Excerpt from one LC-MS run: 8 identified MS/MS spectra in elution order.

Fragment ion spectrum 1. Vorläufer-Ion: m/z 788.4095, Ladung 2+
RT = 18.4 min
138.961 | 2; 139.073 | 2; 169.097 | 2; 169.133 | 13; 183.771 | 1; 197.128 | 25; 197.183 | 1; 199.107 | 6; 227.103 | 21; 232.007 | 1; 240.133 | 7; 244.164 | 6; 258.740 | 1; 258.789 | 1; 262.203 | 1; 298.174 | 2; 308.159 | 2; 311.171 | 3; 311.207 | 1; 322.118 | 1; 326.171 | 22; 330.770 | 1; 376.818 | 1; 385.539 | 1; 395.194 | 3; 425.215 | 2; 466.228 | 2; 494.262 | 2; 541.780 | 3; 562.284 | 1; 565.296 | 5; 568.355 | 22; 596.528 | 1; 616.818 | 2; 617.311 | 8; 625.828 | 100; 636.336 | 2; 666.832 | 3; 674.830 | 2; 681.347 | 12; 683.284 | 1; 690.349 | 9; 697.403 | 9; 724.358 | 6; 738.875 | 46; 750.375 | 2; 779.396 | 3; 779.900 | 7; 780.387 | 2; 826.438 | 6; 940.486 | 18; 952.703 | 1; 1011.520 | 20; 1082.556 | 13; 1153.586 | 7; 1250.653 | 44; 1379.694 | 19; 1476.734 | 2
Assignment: VPEPAAANEEPARPK
Probability: 0.99
Formula: C68H110N20O23; Calculated monoisotopic mass: 1574.8053 Da; Error: -0.5 ppm; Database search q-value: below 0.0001
What each peak is:
y12++	625.828
y14++	738.875
y12	1250.653
b2	197.128
y5	568.355
b3	326.171
int PE	227.103
y9	1011.520
y13	1379.694
y8	940.486
a2	169.133
y10	1082.556
y13-H2O++	681.347
y13++	690.349
y6	697.403
y12-NH3++	617.311
y11	1153.586
int PAA	240.133
parent-NH3++	779.900
y7	826.438
y2	244.164
int PE-CO	199.107
b6	565.296
y10++	541.780
b13++	666.832
int PAAA	311.171
parent-H2O++	779.396
int PEPA	395.194
int PEPAA	466.228
y12-H2O++	616.818
b5	494.262
b7	636.336
y14	1476.734
b3-H2O	308.159
a3	298.174
int PA	169.097
b8	750.375
int PAAAN	425.215

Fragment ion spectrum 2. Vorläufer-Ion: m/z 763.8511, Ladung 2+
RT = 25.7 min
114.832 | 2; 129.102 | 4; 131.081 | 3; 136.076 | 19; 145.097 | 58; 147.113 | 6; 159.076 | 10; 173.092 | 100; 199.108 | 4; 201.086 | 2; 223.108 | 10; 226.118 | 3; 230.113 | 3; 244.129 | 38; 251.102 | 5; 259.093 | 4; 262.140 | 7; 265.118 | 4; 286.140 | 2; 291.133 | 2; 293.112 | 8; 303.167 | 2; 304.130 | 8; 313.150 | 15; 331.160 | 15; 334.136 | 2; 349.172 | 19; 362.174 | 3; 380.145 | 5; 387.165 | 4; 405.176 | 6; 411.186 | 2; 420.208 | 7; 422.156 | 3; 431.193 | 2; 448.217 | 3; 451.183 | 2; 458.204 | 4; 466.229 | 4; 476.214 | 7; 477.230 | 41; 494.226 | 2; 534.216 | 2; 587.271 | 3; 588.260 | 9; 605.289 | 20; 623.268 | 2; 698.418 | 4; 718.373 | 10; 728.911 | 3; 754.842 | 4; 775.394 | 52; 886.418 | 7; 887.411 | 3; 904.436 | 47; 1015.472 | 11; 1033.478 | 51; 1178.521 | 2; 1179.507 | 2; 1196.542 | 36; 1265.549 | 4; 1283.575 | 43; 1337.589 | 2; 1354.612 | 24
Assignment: TAASYEEGLQGASDK
Probability: 0.99
Formula: C63H99N17O27; Calculated monoisotopic mass: 1525.6896 Da; Error: -1.3 ppm; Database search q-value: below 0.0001
What each peak is:
b2	173.092
a2	145.097
y8	775.394
y10	1033.478
y9	904.436
y12	1283.575
y5	477.230
b3	244.129
y11	1196.542
y13	1354.612
y6	605.289
imm Y	136.076
y3	349.172
b4-H2O	313.150
b4	331.160
y10-H2O	1015.472
int SY-CO	223.108
y7	718.373
int AS	159.076
y6-NH3	588.260
int YE	293.112
y4	420.208
b5-H2O	476.214
y9-H2O	886.418
y2	262.140
y1	147.113
int SYE	380.145
int SY	251.102
y1-H2O	129.102
int YE-CO	265.118
parent-H2O++	754.842
a5	466.229
int EE	259.093
int AAS	230.113
y9-NH3	887.411
b3-H2O	226.118
int AS-CO	131.081
int YEE	422.156
y13-NH3	1337.589
b5	494.226
int ASYE	451.183
b12	1178.521
y11-NH3	1179.507
a4	303.167
b6	623.268

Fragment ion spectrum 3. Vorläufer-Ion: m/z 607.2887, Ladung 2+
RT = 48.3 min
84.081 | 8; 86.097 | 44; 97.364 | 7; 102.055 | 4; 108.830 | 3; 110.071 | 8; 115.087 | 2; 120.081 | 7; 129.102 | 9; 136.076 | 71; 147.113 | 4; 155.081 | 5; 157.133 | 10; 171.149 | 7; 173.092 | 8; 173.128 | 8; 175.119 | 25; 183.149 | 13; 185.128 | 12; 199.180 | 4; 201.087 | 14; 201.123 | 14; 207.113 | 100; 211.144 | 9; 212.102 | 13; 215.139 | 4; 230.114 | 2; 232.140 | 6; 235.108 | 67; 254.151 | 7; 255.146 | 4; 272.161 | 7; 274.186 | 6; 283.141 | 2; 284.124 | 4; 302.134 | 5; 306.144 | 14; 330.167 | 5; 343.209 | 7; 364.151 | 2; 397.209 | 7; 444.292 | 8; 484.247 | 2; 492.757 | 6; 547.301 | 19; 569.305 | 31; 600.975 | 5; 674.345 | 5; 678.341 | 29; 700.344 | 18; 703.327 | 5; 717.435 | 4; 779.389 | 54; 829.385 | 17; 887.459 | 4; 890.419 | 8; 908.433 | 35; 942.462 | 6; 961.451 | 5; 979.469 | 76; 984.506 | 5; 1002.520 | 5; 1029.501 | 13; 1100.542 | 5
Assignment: AYAETMCGIVR
Probability: 0.90
What each peak is:
a2	207.113
y9	979.469
imm Y	136.076
b2	235.108
y7	779.389
imm L/I	86.097
y8	908.433
y6	678.341
y1	175.119
y5	547.301
b3	306.144
int AE	201.087
int AE-CO	173.092
y4	444.292
y8-H2O	890.419
y2	274.186
y9-H2O	961.451
int AET	302.134
imm E	102.055
int AET-H2O	284.124
int YAE	364.151

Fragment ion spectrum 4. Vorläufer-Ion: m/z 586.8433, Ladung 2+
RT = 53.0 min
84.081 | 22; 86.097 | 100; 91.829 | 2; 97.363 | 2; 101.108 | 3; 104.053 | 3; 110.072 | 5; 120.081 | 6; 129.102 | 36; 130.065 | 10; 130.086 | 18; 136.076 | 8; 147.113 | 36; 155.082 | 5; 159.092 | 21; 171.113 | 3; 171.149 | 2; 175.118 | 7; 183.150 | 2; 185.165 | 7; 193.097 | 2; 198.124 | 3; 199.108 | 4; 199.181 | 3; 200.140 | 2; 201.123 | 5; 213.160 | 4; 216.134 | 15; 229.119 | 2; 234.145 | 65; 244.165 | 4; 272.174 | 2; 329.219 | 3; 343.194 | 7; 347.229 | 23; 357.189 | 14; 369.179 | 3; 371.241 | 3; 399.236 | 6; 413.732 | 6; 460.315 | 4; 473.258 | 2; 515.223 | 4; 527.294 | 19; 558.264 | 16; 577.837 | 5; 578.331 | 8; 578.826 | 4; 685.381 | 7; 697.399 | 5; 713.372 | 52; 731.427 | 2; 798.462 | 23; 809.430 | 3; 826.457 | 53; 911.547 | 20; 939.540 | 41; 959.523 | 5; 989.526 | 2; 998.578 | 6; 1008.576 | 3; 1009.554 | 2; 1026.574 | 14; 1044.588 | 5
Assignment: RLEQWILSK
Probability: 0.99
Formula: C54H89N15O14; Calculated monoisotopic mass: 1171.6713 Da; Error: +0.6 ppm; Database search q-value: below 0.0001
What each peak is:
imm L/I	86.097
y2	234.145
b6	826.457
b5	713.372
b7	939.540
y1	147.113
y1-H2O	129.102
y3	347.229
a6	798.462
imm K-NH3	84.081
imm W	159.092
a7	911.547
b4	527.294
y1-NH3	130.086
y2-H2O	216.134
b5++	357.189
b8	1026.574
parent-NH3++	578.331
a5	685.381
b3	399.236
b6++	413.732
a8	998.578
int LS	201.123
parent-H2O++	577.837
y4	460.315
imm K	101.108
b6-NH3	809.430
a3	371.241
y3-H2O	329.219
b8-NH3	1009.554

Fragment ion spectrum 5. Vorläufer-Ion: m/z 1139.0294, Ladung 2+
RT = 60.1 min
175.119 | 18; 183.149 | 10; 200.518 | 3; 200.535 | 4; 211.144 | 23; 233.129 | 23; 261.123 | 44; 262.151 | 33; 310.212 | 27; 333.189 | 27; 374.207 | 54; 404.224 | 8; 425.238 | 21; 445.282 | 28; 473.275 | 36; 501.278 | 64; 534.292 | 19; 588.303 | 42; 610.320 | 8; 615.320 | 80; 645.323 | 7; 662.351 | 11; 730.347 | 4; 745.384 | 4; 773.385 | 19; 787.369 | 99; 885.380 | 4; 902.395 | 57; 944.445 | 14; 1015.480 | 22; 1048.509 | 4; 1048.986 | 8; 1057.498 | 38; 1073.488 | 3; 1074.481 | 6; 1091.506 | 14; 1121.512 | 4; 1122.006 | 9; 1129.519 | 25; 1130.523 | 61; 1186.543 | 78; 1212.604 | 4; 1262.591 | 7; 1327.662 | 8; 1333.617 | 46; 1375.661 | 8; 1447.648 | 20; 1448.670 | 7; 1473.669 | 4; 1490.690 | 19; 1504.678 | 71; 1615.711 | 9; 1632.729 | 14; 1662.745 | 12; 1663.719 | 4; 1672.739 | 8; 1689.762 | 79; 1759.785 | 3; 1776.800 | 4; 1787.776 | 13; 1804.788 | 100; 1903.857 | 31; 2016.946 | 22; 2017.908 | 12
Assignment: YPLVDGQGNFGNIDGDNPAASR
Probability: 0.99
Formula: C97H145N29O35; Calculated monoisotopic mass: 2276.0458 Da; Error: -0.7 ppm; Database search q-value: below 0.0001
What each peak is:
y18	1804.788
y8	787.369
y6	615.320
y17	1689.762
y12	1186.543
y15	1504.678
y5	501.278
parent-NH3++	1130.523
y9	902.395
b3	374.207
y13	1333.617
b2	261.123
b5	588.303
y21++	1057.498
b4	473.275
y2	262.151
y19	1903.857
a4	445.282
int PLV	310.212
y3	333.189
y11	1129.519
int PL	211.144
a2	233.129
y10	1015.480
y20	2016.946
int PLVD	425.238
y14	1447.648
b7	773.385
b14	1490.690
y1	175.119
b9	944.445
y16	1632.729
b10	1091.506
b16	1662.745
int PL-CO	183.149
y16-NH3	1615.711
y17-NH3	1672.739
int PLVDGQ	610.320
y4	404.224
y21-NH3++	1048.986
b13	1375.661
b12	1262.591
b6	645.323
b10-NH3	1074.481
b14-NH3	1473.669
a7	745.384
y7	730.347

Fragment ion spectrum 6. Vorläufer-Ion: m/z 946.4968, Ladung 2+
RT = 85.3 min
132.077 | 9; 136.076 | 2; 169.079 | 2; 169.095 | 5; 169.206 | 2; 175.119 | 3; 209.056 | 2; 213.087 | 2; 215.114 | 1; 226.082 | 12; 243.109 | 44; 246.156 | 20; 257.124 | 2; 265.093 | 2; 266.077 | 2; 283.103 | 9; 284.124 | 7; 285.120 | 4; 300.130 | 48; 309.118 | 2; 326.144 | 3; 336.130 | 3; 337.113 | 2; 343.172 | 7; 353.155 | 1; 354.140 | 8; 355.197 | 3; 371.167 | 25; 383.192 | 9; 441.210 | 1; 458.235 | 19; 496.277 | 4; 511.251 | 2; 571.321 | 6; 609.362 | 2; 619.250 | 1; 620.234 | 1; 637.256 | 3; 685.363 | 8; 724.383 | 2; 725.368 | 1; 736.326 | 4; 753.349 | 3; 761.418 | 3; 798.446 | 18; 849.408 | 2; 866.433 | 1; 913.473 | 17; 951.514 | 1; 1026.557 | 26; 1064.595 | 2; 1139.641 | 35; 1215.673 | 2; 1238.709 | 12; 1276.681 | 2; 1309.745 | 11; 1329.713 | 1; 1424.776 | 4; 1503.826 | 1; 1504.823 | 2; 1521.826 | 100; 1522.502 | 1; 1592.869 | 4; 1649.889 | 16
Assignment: NQGAPDAVILDLNLPDAR
Probability: 0.99
Formula: C81H134N24O28; Calculated monoisotopic mass: 1890.9799 Da; Error: -0.5 ppm; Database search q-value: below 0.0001
What each peak is:
y14	1521.826
b3	300.130
b2	243.109
y10	1139.641
y9	1026.557
b4	371.167
y2	246.156
y4	458.235
y7	798.446
y8	913.473
y16	1649.889
b2-NH3	226.082
y11	1238.709
y12	1309.745
b3-NH3	283.103
int PDAV	383.192
b4-NH3	354.140
y6	685.363
int APD	284.124
y3-H2O	343.172
y5	571.321
int PDAVI	496.277
y15	1592.869
y13	1424.776
b8-NH3	736.326
y14++	761.418
b8	753.349
y1	175.119
b7-NH3	637.256
y14-H2O M+1	1504.823
int PD	213.087
int PDAVIL	609.362
int QGA	257.124
b9-NH3	849.408
y14-H2O	1503.826
a2	215.114
b9	866.433
b4-H2O	353.155
y4-NH3	441.210

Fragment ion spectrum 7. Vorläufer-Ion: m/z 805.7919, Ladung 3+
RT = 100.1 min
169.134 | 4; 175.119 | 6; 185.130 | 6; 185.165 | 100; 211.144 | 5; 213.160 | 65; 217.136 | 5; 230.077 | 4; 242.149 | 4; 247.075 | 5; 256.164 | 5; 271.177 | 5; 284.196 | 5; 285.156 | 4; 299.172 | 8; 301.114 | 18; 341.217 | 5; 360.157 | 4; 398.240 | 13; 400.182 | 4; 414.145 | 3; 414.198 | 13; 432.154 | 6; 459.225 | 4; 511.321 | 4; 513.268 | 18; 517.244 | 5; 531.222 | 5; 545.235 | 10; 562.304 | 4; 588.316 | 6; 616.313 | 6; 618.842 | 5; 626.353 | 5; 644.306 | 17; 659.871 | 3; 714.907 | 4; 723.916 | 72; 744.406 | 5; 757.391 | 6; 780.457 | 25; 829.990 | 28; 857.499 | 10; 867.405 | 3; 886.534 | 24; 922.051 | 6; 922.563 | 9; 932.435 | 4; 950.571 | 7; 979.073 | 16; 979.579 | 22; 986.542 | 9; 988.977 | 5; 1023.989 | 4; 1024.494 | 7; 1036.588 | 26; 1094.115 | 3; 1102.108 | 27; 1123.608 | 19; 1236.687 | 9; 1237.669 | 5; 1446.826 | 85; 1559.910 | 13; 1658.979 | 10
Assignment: VIMDGGAIVIPLLHEIRPVNMK
Probability: 0.99
Formula: C109H187N29O28S2; Calculated monoisotopic mass: 2414.3542 Da; Error: -0.1 ppm; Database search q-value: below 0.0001
What each peak is:
a2	185.165
y12	1446.826
y12++	723.916
b2	213.160
y14++	829.990
y20++	1102.108
y19++	1036.588
y13++	780.457
y15++	886.534
y18++ M+1	979.579
y9	1123.608
int DGGA	301.114
b7	644.306
y18++	979.073
y13	1559.910
y14	1658.979
y7	857.499
y8	986.542
y10	1236.687
int GGAI	299.172
y17++	950.571
int AI	185.130
a7	616.313
y16++	922.051
b8	757.391
y5	588.316
y10++	618.842
int AIV	284.196
int IP	211.144
int GAIV	341.217
int MD	247.075
y9++	562.304
y12-H2O++	714.907
int IMD	360.157
b4	459.225
int DGG	230.077
int GAI	242.149

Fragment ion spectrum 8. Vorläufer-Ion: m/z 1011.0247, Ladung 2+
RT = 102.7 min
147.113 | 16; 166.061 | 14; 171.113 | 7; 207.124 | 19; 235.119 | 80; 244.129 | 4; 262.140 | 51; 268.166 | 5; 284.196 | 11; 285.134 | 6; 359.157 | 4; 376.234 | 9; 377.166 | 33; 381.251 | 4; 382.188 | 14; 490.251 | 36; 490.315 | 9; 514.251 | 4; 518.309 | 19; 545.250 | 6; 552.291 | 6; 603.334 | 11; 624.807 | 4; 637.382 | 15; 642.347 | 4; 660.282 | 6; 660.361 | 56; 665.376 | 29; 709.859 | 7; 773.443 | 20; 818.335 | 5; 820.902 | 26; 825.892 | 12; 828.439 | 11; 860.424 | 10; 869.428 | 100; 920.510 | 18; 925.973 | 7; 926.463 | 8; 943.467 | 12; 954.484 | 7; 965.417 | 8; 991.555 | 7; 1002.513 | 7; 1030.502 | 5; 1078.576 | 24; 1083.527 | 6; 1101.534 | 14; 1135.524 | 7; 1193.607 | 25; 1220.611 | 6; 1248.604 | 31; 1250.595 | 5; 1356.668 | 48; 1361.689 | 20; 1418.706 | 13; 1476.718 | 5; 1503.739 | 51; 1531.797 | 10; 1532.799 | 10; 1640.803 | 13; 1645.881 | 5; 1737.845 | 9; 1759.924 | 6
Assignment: LGLPHFYDSAFIGLLDDK
Probability: 0.99
Formula: C96H141N21O27; Calculated monoisotopic mass: 2020.0306 Da; Error: +2.1 ppm; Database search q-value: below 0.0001
What each peak is:
y15++	869.428
int PH	235.119
y6	660.361
y13	1503.739
y2	262.140
y12	1356.668
y4	490.251
y3	377.166
b11	1248.604
b6	665.376
y14++	820.902
y11	1193.607
y10	1078.576
y7	773.443
b12	1361.689
b5	518.309
int PH-CO	207.124
y8	920.510
y1	147.113
a6	637.382
b10	1101.534
int PHF	382.188
y14	1640.803
b13	1418.706
b8	943.467
b7	828.439
y5	603.334
b3	284.196
b14 M+1	1532.799
b14	1531.797
y15-H2O++	860.424
y15	1737.845
a5	490.315
parent-NH3++	1002.513
y16++	925.973
b2	171.113
y17++	954.484
y9	991.555
b13++	709.859
int HF	285.134
a11	1220.611
int PHFYD	660.282
int PHFY	545.250
b10-H2O	1083.527
b9	1030.502
int GLP	268.166
y2-H2O	244.129
b11++	624.807
b4	381.251
y3-H2O	359.157
y6-H2O	642.347

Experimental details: Sample source (organism): Paracoccus denitrificans SD1. Cell pellets lysed in detergent with heat and sonication, reduced (TCEP), alkylated (iodoacetamide), SP3 cleanup and tryptic digest, C18 desalting; nanoLC C18 reversed-phase, Orbitrap, data-independent acquisition. Recorded for this sample: material: cells. Digestion: trypsin. Spectra were recorded on Orbitrap Exploris 480 using HCD fragmentation.